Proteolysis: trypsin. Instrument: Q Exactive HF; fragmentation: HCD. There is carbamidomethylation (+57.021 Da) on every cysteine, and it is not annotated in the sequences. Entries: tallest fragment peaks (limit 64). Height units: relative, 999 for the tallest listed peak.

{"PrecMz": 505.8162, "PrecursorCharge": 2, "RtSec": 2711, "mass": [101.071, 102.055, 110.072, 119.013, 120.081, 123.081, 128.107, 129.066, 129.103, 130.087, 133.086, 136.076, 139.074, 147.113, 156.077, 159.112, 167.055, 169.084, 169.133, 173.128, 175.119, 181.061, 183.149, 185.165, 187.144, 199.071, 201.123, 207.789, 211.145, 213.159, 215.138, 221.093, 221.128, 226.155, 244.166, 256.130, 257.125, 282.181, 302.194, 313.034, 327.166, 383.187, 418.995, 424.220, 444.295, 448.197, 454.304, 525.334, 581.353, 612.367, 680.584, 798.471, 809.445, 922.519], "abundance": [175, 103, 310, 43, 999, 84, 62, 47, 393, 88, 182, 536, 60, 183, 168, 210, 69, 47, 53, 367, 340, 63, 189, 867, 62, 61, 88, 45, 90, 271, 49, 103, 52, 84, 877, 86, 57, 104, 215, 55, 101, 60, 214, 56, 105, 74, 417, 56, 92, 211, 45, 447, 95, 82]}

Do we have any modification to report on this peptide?
Modifications to report: none.

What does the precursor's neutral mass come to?
1009.618 Da. Working: subtract the proton mass 1.00728 from the m/z, then multiply by 2.

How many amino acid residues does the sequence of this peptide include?
Peptide length = 10 residues.

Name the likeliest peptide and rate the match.
#1 VLSVSAPLPK	99%

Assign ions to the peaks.
m/z 147.113: y1+
m/z 244.166: y2+
m/z 454.304: y4+
m/z 525.334: y5+
m/z 612.367: y6+
m/z 798.471: y8+
m/z 213.159: b2+
m/z 129.103: y1-H2O+
m/z 130.087: y1-NH3+
m/z 226.155: y2-H2O+
m/z 282.181: b3-H2O+
m/z 185.165: a2+
m/z 256.130: SAP internal

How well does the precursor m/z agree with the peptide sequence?
Error in ppm: +0.7 (calculated m/z 505.8159).

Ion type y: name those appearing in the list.
y1, y2, y4, y5, y6 and y8.

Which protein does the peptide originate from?
Helicase-associated domain-containing protein (PTTT1_LOCUS37929, A0A8J9X6K0), residues 15 to 24.